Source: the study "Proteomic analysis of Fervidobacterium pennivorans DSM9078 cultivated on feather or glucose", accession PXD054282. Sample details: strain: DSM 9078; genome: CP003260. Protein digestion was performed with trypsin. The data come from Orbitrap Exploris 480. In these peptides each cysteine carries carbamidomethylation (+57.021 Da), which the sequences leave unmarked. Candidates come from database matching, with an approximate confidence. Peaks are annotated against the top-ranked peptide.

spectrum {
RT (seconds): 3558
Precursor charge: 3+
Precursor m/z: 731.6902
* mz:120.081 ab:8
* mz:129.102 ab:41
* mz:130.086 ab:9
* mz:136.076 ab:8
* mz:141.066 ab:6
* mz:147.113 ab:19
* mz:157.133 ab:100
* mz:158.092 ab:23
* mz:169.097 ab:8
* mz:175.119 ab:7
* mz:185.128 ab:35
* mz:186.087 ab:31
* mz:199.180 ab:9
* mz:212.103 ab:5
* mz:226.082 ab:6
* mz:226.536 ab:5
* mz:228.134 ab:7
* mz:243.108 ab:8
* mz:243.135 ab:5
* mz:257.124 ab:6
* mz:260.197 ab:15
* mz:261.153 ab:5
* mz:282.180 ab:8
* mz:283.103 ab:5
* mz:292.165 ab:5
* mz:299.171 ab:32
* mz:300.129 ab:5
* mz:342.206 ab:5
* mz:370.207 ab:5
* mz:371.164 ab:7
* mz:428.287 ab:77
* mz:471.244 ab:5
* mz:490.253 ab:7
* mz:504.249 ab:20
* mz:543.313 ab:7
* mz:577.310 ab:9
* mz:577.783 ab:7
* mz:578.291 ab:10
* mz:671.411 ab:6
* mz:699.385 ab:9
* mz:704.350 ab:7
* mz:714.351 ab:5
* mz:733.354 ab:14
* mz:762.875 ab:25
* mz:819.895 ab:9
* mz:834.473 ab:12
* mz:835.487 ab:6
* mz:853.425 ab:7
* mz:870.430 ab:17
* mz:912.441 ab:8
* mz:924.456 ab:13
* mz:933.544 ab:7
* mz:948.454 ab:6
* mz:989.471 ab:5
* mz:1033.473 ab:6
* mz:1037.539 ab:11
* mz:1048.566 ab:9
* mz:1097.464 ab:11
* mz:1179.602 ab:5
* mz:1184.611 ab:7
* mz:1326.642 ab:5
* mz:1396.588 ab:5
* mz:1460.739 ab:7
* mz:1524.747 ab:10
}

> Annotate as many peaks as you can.
  129.10 y1-H2O
  130.09 y1-NH3
  136.08 imm Y
  147.11 y1
  157.13 a2
  158.09 internal NA-CO
  169.10 internal PA
  185.13 b2
  186.09 internal NA
  212.10 internal NP
  228.13 internal IN
  243.11 internal QN
  257.12 internal AGQ
  260.20 y2
  282.18 internal PAL
  292.17 internal YK
  299.17 b3
  300.13 internal GQN
  370.21 b4
  428.29 y4
  504.25 internal YKDP
  543.31 y5
  671.41 y6
  714.35 y12^2+
  762.88 y13^2+
  819.90 y14^2+
  834.47 y7
  912.44 y16^2+
  933.54 y8
  1048.57 y9
  1179.60 y10
  1326.64 y11
  1460.74 y13-CH4SO
  1524.75 y13

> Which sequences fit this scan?
1) AINAGQNPTM(ox)MDVYKDPALK, probability 0.90
2) AINAGQNPTMM(ox)DVYKDPALK, probability 0.10
Too few site-determining ions to place the modification firmly.
Probably mixed in: RIVEENEHFIAFEPYAAR (3+, m/z 731.04): y1 175.12, y5 577.31, y7 853.43, b7 870.43, y8 924.46, y9 1037.54, y10 1184.61